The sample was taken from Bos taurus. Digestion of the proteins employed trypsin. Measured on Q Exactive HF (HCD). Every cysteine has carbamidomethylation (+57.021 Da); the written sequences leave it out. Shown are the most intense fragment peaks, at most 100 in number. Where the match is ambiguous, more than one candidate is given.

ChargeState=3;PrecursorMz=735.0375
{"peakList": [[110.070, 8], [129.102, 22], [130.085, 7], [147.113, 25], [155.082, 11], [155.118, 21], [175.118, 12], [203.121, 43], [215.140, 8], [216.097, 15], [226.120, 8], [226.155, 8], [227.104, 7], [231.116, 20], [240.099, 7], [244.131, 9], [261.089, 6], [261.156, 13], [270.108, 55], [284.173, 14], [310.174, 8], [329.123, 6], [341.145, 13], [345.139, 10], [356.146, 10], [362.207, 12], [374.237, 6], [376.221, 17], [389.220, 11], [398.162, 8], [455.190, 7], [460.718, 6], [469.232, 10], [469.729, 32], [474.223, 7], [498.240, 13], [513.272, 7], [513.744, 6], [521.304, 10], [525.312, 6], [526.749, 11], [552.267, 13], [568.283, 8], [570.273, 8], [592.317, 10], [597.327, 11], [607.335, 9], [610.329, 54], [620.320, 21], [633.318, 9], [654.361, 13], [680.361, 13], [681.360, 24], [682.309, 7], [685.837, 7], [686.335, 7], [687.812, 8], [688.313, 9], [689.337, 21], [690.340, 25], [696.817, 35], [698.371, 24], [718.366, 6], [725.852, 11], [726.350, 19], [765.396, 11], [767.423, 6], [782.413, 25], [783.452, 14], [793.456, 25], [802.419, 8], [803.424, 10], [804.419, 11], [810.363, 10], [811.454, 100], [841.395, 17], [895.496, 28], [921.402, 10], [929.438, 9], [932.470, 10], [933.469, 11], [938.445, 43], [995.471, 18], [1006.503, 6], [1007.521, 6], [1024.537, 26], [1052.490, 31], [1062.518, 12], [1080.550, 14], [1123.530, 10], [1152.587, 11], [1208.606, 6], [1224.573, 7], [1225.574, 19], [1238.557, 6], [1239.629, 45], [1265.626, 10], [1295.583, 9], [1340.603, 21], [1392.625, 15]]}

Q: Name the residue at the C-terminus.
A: Lysine, K.

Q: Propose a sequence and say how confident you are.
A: KPEELTIPGDAGGPCAPHTQK
Est. probability: 90%

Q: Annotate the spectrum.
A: Imm-H 110.070 | y1-H2O 129.102 | y1-NH3 130.085 | y1 147.113 | int PG 155.082 | int LT 215.140 | b2 226.155 | int PE 227.104 | int PGD 270.108 | int PGDA 341.145 | int PEE 356.146 | y3 376.221 | int PGDAGG 455.190 | y8-H2O²⁺ 460.718 | y8²⁺ 469.729 | y9²⁺ 498.240 | y4 513.272 | y10²⁺ 526.749 | int PEELT 570.273 | y5-H2O 592.317 | b5 597.327 | y5 610.329 | b13²⁺ 633.318 | b6-H2O 680.361 | y6 681.360 | y14-H2O²⁺ 687.812 | y14-NH3²⁺ 688.313 | y14²⁺ 696.817 | b6 698.371 | b7-H2O 793.456 | b7 811.454 | y7 841.395 | y8 938.445 | y9 995.471 | y10 1052.490 | b10 1080.550 | y11 1123.530 | b12 1208.606 | y12 1238.557 | b13 1265.626 | y13 1295.583 | y14 1392.625